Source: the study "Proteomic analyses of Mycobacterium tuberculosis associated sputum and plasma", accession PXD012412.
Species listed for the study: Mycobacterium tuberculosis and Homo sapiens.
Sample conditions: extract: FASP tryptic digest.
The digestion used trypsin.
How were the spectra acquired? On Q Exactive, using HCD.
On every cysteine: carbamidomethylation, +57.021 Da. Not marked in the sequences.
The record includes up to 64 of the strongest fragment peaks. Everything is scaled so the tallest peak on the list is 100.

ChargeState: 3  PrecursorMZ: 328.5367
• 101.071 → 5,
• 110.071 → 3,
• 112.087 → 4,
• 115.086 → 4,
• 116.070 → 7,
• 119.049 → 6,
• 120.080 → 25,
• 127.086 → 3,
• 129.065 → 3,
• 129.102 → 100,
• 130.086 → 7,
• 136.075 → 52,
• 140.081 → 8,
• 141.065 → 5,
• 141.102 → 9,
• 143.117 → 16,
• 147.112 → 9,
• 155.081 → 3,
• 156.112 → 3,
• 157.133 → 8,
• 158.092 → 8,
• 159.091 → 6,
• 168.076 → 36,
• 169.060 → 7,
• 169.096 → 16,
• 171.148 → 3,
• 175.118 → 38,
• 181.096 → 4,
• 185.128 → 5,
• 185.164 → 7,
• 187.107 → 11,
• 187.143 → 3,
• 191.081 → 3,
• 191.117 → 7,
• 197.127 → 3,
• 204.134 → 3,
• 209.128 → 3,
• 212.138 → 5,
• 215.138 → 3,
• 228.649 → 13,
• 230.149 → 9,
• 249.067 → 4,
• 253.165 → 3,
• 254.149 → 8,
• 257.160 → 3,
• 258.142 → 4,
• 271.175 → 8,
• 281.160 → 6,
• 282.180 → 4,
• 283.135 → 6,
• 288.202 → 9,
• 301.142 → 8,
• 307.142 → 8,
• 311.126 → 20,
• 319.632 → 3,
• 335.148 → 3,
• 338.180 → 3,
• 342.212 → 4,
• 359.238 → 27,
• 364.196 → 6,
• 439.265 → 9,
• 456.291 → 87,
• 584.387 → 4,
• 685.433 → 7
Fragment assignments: y1 +R = 175.118, y2 +I = 288.202, y3 +A = 359.238, y4 +P = 456.291, y4^2+ = 228.649, y5 +K = 584.387, y6 +T = 685.433, y3-17 = 342.212, y4-17 = 439.265, b2-18 = 168.076, b2-17 = 169.060, b3-18 = 281.160, a1 = 101.071, a2 = 158.092, a3 = 271.175, int. PAI = 282.180, imm. R-17 = 112.087
Leading candidate: QGITKPAIR (high)
Formula: C43H78N14O12
Mass error: -4.2 ppm
Explained intensity: 39%
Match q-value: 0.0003
Organism: Homo sapiens
Precursor neutral mass: 982.588 Da
Peptide ends: one end was not made by the enzyme
Order not shown by the fragments: Q1-I3